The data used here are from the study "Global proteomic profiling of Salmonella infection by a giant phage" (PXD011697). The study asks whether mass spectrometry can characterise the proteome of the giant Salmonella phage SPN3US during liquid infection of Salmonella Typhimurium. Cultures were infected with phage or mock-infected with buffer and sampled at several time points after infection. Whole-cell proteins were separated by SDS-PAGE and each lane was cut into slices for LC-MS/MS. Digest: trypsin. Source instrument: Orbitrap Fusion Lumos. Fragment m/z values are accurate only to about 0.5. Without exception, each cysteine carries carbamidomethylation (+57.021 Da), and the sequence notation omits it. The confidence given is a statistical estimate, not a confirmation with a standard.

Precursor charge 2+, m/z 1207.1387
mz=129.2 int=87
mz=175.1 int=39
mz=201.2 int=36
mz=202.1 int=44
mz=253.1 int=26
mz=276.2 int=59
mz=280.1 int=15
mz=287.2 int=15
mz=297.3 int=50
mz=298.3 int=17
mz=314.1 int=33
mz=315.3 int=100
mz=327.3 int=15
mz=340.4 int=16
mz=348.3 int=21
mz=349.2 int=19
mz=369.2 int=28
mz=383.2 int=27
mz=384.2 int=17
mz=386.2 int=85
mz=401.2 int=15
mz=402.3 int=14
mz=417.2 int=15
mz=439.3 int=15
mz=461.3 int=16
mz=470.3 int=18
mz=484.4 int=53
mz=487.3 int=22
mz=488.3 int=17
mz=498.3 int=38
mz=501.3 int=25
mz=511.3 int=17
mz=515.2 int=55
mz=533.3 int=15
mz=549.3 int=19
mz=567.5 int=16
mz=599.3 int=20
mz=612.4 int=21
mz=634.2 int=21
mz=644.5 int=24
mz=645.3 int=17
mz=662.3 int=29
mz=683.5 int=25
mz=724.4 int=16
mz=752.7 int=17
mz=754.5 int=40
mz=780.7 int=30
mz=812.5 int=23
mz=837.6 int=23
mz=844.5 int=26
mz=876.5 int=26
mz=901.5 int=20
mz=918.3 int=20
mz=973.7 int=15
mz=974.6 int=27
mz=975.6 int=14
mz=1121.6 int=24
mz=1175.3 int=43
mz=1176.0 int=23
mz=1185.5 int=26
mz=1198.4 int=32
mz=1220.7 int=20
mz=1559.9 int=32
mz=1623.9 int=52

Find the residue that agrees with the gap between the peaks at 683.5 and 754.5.
A residue mass of 71.0, that of alanine (A), matches the observed gap of 71.0.

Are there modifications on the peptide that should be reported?
Yes: oxidation on M14.

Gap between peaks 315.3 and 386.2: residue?
The gap equals 70.9 and corresponds to alanine (A), which has a residue mass of 71.0.

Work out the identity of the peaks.
175.1 -> y1 | 202.1 -> b2 | 287.2 -> a3 | 315.3 -> b3 | 369.2 -> b4-NH3 | 386.2 -> b4 | 484.4 -> y4 | 487.3 -> a5 | 515.2 -> b5 | 612.4 -> y5 | 662.3 -> b6 | 683.5 -> y6 | 754.5 -> y7 | 812.5 -> y14++ | 876.5 -> y15++ | 901.5 -> y8 | 1198.4 -> p-H2O++ | 1623.9 -> y14

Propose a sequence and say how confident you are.
NSIAEFKPEIVFHM(ox)AAQPLVR
Confidence: 99%